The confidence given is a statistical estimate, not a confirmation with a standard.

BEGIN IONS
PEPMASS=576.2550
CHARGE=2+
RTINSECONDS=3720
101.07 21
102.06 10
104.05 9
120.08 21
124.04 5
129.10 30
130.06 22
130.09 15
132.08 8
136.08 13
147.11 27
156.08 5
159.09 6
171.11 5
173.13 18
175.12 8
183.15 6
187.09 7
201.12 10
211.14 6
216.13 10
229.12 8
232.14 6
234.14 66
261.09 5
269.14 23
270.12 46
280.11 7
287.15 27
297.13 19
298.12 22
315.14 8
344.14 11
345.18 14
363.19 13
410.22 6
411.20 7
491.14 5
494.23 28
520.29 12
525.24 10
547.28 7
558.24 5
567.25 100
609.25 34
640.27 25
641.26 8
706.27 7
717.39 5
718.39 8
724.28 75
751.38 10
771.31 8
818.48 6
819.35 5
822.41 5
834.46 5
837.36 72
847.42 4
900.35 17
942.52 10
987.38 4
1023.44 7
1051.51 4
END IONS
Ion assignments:
- 101.07: a1
- 102.06: imm(E)
- 104.05: imm(M)
- 129.10: y1-18
- 130.09: y1-17
- 147.11: y1
- 159.09: imm(W)
- 201.12: LD-28 internal
- 216.13: y2-18
- 229.12: LD internal
- 234.14: y2
- 261.09: ME internal
- 287.15: a2
- 297.13: b2-18
- 298.12: b2-17
- 315.14: b2
- 344.14: LDD internal
- 345.18: y3-18
- 363.19: y3
- 410.22: b3-18
- 411.20: b3-17
- 491.14: DDME internal
- 494.23: y4
- 525.24: b4-18
- 567.25: precursor-18(2+)
- 609.25: y5
- 640.27: b5-18
- 706.27: y6-18
- 724.28: y6
- 771.31: b6-18
- 819.35: y7-18
- 837.36: y7
- 900.35: b7-18
- 987.38: b8-18
- 1023.44: y8
Peptide: QWLDDMESK
Conf.: 0.99
Modified residues: none | Chemical formula: C49H74N12O18S | Calculated mass: 1150.4965 Da | Matched intensity: 72% | Backbone bonds with an ion: 8 of 8 | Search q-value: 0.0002 | Observed mass: 1150.495 Da | Order not shown by the fragments: none

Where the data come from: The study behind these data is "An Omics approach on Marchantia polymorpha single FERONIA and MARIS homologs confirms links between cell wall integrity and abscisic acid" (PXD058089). The material is from Marchantia polymorpha. Conditions of this sample: run type: fraction series; material: thallus with rhizoids; pooled conditions: Tak-1, Tak-2, Mpfer-1, Mpmri-1; extract: strong cation exchange fractionation; fraction: SCX fraction 6. Protein cleavage by trypsin. Run on Q Exactive Plus, fragmented with HCD.